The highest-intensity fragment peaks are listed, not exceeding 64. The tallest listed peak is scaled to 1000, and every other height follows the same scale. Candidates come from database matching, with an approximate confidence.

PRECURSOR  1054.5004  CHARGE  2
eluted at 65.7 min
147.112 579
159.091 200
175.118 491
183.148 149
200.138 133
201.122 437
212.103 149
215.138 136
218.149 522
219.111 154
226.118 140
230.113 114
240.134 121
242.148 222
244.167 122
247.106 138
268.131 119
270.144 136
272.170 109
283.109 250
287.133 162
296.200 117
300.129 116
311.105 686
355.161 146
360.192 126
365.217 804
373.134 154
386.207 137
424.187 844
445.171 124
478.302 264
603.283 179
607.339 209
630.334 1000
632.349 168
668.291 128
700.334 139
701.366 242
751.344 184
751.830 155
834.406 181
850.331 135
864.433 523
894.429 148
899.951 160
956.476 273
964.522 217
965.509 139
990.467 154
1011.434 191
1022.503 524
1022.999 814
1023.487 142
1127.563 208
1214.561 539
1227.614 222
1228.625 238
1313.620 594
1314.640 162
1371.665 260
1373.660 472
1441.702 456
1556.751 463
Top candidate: M(ox)YIQDKVEEYADEIFAK (0.99)
Modified residues: oxidation on M1; Molecular formula: C95H142N20O32S; Monoisotopic mass: 2106.9820 Da; Matched intensity: 55%; Backbone bonds with an ion: 13 of 16; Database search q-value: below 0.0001; Taxon: Phaeodactylum tricornutum; Residues the ladder does not order: M1-Y2, Y10-D12
Peak assignments:
147.112	y1
218.149	y2
365.217	y3
478.302	y4
607.339	y5
956.476	y8
1214.561	y10
1313.620	y11
1441.702	y12
1556.751	y13
311.105	b2
424.187	b3
894.429	b7
1023.487	b8
751.344	b12++
200.138	y2-H2O
201.122	y2-NH3
834.406	y14-NH3++
247.106	b2-CH4SO
360.192	b3-CH4SO
283.109	a2
1022.503	precursor-CH4SO++
219.111	int FA
242.148	int IQ
1022.999	precursor-CH4SO++ isotope

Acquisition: Sample: Phaeodactylum tricornutum. Digestion of the proteins employed trypsin. MS/MS acquired on Q Exactive Plus.